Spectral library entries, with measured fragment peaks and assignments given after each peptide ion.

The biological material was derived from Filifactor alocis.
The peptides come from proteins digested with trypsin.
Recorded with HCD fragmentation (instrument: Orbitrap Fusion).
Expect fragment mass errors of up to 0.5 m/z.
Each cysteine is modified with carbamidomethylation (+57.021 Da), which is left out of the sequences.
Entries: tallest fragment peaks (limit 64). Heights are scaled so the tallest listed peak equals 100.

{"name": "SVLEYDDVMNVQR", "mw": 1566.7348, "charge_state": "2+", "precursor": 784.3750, "peaks": {"159.00": [37, "a2"],"175.03": [9, "y1"],"187.03": [59, "b2"],"215.07": 19,"243.13": 37,"255.16": 7,"300.11": [25, "b3"],"303.19": [10, "y2"],"402.26": [14, "y3"],"429.19": [20, "b4"],"493.35": 15,"504.93": 10,"516.32": [19, "y4"],"520.79": 10,"559.00": 10,"574.10": [7, "b5-H2O"],"585.67": 14,"586.62": 12,"603.43": 10,"604.67": 45,"605.60": 14,"616.31": 21,"618.52": 7,"619.51": 8,"621.09": 9,"623.42": 12,"630.38": 10,"634.89": [6, "y10^2"],"647.24": [39, "y5"],"648.24": [19, "y5 M+1"],"662.51": 11,"671.02": 14,"673.54": 17,"675.41": 8,"677.36": 8,"678.12": 11,"683.09": 12,"684.25": 7,"686.30": 8,"687.95": 10,"694.26": 9,"694.93": 8,"717.91": 9,"731.96": [7, "y12-H2O^2"],"735.11": 8,"736.70": 7,"746.36": [28, "y6"],"747.35": [9, "y6 M+1"],"755.59": 14,"861.27": [35, "y7"],"862.30": [10, "y7 M+1"],"864.19": 7,"867.23": 17,"905.38": 11,"976.30": [52, "y8"],"977.31": [33, "y8 M+1"],"1139.32": [100, "y9"],"1140.33": [41, "y9 M+1"],"1250.41": [7, "y10-H2O"],"1251.42": [7, "y10-NH3"],"1268.44": [44, "y10"],"1269.41": [24, "y10 M+1"],"1381.46": [20, "y11"],"1382.52": [13, "y11 M+1"]}}
Reliability: firm, 99%

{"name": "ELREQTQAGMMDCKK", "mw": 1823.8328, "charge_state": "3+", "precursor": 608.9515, "peaks": {"147.01": [22, "y1"],"204.08": 13,"225.07": [19, "b2-H2O"],"230.00": 14,"333.10": 17,"341.25": [28, "y5^2"],"343.46": 18,"357.69": 17,"361.19": 29,"369.86": 57,"370.87": 20,"379.04": [36, "b6^2"],"387.81": 17,"406.69": [32, "y6^2"],"425.08": 35,"434.35": 23,"435.24": [62, "y3 or y7^2"],"460.92": 21,"465.12": 15,"470.37": 56,"478.75": [22, "b8^2"],"480.87": 22,"511.13": [13, "b4-NH3"],"526.19": 25,"527.15": 26,"528.30": 13,"545.17": 18,"550.22": [19, "y4"],"552.26": 15,"555.39": 17,"556.40": 20,"559.09": 13,"560.27": 14,"564.66": 70,"568.91": 16,"577.44": 15,"578.48": 26,"582.83": 15,"586.75": 62,"597.05": 26,"600.49": 26,"603.26": [60, "p-H2O^3"],"604.05": 13,"638.33": [16, "b11^2 or b5-H2O"],"656.27": [21, "b5"],"657.11": 17,"681.17": [44, "y5"],"683.03": 19,"739.32": [30, "b6-H2O"],"757.29": [31, "b6"],"758.22": [13, "b6 M+1"],"812.20": [32, "y6"],"813.34": [18, "y6 M+1"],"869.37": [100, "y7"],"870.33": [50, "y7 M+1"],"881.23": 18,"885.41": [26, "b7"],"940.29": [72, "y8"],"941.21": [45, "y8 M+1"],"942.30": 20,"956.42": [20, "b8"],"1013.36": [24, "b9"],"1014.41": [15, "b9 M+1"],"1051.31": 18}}
Reliability: firm, 99%

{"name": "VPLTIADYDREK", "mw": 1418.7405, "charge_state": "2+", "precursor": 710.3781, "peaks": {"147.09": [10, "y1"],"169.05": [17, "a2"],"183.13": 9,"185.12": 7,"187.08": 11,"197.06": [36, "b2"],"211.07": 8,"215.15": 30,"216.20": 6,"243.07": 26,"294.21": 9,"310.16": [14, "b3"],"312.14": 21,"338.25": 7,"356.19": 6,"383.31": [7, "a4"],"393.18": [13, "b4-H2O"],"411.18": [10, "b4"],"425.14": 7,"432.35": [10, "y3"],"478.18": 10,"496.23": [15, "a5 or y8-H2O^2"],"506.37": [6, "b5-H2O"],"507.91": 15,"537.68": 5,"547.22": [6, "y4"],"555.91": [15, "y9^2"],"570.86": 6,"580.88": 6,"587.43": 6,"593.44": 5,"597.01": 6,"603.22": [7, "y10-H2O^2"],"612.44": [12, "y10^2"],"651.92": [23, "y11-H2O^2"],"661.05": [100, "y11^2"],"701.43": [19, "p-H2O^2"],"702.18": 9,"818.30": 9,"825.35": [23, "y6"],"826.37": [6, "y6 M+1"],"835.27": 16,"836.31": 10,"838.46": 7,"882.54": 6,"889.28": 5,"895.10": 5,"896.33": [58, "y7"],"897.33": [24, "y7 M+1"],"934.40": 14,"935.38": 11,"969.46": 7,"1009.39": [44, "y8"],"1010.32": [17, "y8 M+1"],"1063.37": 18,"1064.56": 9,"1092.55": [6, "y9-H2O"],"1098.45": 9,"1110.50": [50, "y9"],"1111.52": [27, "y9 M+1"],"1176.40": 11,"1177.48": 16,"1223.45": [29, "y10"],"1224.58": [14, "y10 M+1"]}}
Reliability: firm, 99%